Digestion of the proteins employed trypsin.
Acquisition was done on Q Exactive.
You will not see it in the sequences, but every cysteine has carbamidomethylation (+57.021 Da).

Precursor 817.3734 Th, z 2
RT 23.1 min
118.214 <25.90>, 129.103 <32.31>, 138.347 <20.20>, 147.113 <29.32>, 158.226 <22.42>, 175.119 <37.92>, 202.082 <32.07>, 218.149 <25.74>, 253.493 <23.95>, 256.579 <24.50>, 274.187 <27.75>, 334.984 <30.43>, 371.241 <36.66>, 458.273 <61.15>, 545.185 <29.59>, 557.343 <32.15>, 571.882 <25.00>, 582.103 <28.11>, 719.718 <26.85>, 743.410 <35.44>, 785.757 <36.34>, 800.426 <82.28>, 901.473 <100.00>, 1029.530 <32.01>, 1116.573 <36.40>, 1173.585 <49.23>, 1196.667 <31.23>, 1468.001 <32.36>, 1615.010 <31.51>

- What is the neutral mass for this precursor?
  Evaluating 2 × (m/z − 1.00728) gives 1632.732 Da.

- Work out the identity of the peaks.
  175.119 [y1], 202.082 [b3], 274.187 [y2], 371.241 [y3], 458.273 [y4], 557.343 [y5], 743.410 [y7], 800.426 [y8], 901.473 [y9], 1029.530 [y10], 1116.573 [y11], 1173.585 [y12]

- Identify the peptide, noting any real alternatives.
  SGGDGSGSQTGGEVSPVR, high